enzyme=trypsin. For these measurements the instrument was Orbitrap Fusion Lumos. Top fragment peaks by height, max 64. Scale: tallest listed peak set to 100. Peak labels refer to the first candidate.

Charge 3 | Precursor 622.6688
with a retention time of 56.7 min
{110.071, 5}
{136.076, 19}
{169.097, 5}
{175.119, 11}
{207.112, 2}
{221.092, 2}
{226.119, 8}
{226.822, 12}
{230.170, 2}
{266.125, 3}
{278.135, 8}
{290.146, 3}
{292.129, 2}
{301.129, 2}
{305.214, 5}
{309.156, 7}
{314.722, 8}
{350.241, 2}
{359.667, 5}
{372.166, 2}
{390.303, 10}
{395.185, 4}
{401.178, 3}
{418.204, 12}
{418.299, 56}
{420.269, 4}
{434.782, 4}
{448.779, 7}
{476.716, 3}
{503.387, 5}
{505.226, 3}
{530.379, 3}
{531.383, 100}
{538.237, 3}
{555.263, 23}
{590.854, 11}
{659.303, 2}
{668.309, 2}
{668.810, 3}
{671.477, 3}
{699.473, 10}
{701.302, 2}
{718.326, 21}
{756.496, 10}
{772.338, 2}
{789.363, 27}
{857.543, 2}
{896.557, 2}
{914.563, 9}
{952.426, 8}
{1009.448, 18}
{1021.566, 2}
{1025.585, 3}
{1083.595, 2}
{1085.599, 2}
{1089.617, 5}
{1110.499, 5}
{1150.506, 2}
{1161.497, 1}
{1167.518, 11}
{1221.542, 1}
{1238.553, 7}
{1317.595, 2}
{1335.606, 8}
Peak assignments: y1 (175.12), y2 (290.15), y3 (418.20), y4 (555.26), y4^2 (278.14), y5 (718.33), y5^2 (359.67), y6 (789.36), y6^2 (395.19), y7 (952.43), y7^2 (476.72), y8 (1009.45), y8^2 (505.23), y9 (1110.50), y10 (1167.52), y11 (1238.55), y12 (1335.61), y12^2 (668.31), b1 (418.30), b2 (531.38), b4 (699.47), b5 (756.50), b6 (857.54), b7 (914.56), y3-17 (401.18), y4-17 (538.24), y5-17 (701.30), y6-17 (772.34), y12-18 (1317.60), y12-18^2 (659.30), b7-18 (896.56), a1 (390.30), a2 (503.39), a4 (671.48), int PA (169.10), int GY (221.09), int PAG (226.12), int HQ (266.13), int GYA (292.13), int YH (301.13), int AYH (372.17), imm. H (110.07), imm. Y (136.08), whole tag (305.21)
Putative peptide: (tmtpro)-LIPAGTGYAYHQDR, 0.90
Mods: a TMTpro tag on the N-terminus; Elemental formula: C78[13C]7H129N21[15N]2O24; Monoisotopic mass: 1864.9756 Da; Precursor mass error: +4.8 ppm; Explained intensity: 84%; Cleavages seen: 13 of 13; Residues whose order the peaks leave open: none